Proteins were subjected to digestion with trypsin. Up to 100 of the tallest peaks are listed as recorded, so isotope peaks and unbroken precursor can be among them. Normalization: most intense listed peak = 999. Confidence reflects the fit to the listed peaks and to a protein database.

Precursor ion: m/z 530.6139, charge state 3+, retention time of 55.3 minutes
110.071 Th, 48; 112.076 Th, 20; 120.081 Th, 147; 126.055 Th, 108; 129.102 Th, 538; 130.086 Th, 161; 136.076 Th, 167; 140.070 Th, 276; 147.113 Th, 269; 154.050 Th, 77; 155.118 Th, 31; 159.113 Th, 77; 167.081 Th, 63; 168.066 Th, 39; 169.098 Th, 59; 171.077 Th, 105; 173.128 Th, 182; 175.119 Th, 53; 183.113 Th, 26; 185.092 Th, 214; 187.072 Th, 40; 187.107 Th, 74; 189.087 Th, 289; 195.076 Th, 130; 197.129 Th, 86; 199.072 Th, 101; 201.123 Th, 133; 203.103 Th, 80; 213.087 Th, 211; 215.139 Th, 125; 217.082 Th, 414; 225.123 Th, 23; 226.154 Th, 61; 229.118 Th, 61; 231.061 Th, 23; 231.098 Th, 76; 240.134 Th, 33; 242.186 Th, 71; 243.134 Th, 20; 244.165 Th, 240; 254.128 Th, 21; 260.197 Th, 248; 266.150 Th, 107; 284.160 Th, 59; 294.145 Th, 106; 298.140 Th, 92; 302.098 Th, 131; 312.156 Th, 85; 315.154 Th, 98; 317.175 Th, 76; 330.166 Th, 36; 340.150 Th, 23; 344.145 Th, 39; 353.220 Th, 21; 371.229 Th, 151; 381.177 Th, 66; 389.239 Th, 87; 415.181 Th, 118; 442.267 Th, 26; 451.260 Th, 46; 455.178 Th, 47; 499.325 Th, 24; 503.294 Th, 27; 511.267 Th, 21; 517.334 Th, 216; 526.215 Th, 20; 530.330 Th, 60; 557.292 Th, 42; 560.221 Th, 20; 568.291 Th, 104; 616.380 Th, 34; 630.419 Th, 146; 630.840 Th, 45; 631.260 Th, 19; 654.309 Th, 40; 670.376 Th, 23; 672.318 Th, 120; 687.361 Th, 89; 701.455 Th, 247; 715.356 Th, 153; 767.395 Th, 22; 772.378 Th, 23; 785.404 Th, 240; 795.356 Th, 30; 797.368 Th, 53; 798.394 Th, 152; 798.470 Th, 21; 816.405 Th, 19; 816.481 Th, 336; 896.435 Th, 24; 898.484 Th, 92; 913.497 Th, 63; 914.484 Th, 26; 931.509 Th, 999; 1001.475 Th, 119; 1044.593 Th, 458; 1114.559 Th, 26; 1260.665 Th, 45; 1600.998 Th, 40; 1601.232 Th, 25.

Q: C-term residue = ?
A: That is lysine (K).

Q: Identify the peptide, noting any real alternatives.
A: ETVSEIDDALKELK, probability 0.99

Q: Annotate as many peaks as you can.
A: y1-H2O 129.102; y1-NH3 130.086; y1 147.113; a2 203.103; b2-H2O 213.087; b2 231.098; y2-H2O 242.186; y2 260.197; int. DDA 302.098; b3-H2O 312.156; b3 330.166; int. IDD 344.145; y3-H2O 371.229; y3 389.239; int. IDDA 415.181; int. ALKE 442.267; y4-H2O 499.325; y4 517.334; y5 630.419; y11²⁺ 630.840; y6 701.455; y7-H2O 798.470; y7 816.481; y8-H2O 913.497; y8-NH3 914.484; y8 931.509; y9 1044.593; y11 1260.665